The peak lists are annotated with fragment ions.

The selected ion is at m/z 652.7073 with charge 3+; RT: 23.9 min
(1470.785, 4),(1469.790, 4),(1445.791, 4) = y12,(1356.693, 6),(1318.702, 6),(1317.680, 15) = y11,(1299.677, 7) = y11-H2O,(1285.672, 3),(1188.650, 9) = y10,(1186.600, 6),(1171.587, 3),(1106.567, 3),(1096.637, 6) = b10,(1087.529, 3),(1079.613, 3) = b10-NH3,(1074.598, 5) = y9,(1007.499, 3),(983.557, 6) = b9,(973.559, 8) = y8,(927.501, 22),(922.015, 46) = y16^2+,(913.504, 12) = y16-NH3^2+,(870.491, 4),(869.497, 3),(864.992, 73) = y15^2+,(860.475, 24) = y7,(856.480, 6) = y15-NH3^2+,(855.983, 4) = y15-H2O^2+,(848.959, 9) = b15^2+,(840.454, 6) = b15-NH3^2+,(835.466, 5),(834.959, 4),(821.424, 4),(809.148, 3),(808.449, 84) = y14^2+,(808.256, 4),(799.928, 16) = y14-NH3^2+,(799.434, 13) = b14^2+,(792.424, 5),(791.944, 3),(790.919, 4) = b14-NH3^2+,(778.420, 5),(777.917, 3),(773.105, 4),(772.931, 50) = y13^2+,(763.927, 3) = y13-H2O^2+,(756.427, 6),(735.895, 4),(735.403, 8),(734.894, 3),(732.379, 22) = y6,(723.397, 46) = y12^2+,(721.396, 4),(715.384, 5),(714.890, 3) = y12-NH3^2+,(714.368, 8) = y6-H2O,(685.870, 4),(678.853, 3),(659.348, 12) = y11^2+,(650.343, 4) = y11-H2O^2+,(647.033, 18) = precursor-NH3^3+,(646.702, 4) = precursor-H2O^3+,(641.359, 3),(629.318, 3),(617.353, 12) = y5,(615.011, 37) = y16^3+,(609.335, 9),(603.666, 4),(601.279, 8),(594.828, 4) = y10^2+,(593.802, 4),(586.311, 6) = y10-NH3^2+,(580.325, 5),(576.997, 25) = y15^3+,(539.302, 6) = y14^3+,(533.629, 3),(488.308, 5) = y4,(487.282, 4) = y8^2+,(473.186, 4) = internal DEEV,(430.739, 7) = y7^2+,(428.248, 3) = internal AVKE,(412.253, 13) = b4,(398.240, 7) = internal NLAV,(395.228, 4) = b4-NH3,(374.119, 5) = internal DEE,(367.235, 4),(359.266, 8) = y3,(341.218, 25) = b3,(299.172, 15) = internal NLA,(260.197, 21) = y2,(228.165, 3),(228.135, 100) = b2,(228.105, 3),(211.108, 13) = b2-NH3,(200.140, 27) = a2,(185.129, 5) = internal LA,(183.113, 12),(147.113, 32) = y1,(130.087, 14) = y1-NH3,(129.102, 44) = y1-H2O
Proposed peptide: INLAVKENTLKDEEVIK
Estimated confidence: 99%
Mods: none
Chemical formula: C86H150N22O29
Precursor mass error: +3.1 ppm
Explained intensity: 82%
Backbone bonds with an ion: 16 of 16
Observed mass: 1955.100 Da
Residues the ladder does not order: none

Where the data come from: Species listed for the study: Cellulophaga lytica and Pseudosulfitobacter pseudonitzschiae. Experimental condition: material: cells from agar colonies; medium: RMAR agar (1.2% agar). Digestion protease: trypsin. Fragmentation: HCD; instrument: Orbitrap Exploris 480.